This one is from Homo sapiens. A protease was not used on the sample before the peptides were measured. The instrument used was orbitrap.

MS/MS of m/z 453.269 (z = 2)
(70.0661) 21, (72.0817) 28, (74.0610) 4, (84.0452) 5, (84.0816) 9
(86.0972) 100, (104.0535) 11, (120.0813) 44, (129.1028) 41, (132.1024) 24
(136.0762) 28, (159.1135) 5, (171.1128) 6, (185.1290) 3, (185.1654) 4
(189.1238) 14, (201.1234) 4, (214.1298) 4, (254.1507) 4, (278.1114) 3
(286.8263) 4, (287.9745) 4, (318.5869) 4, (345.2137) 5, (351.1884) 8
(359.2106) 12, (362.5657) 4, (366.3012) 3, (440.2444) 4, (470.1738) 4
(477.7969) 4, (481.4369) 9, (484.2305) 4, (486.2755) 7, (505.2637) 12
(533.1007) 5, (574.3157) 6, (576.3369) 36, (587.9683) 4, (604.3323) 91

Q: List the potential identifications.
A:
- GRHPGVIGL (prob. 0.99)

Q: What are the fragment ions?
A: 70.0661 -> Imm-P | 72.0817 -> Imm-V | 86.0972 -> Imm-L/I | 132.1024 -> y1 | 171.1128 -> y2-H2O | 189.1238 -> y2 | 214.1298 -> b2 | 254.1507 -> int PGV | 351.1884 -> b3 | 359.2106 -> b7++ | 505.2637 -> b5 | 576.3369 -> a6 | 604.3323 -> b6

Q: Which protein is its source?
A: 60 kDa lysophospholipase (ASPG, Q86U10), residues 477 to 485.

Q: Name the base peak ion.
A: mz=86.0972; ion=Imm-L/I; description=the immonium ion of leucine or isoleucine

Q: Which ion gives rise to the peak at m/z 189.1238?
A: The signal at m/z 189.1238 corresponds to y2, namely the last 2 residues (GL), charge 1+.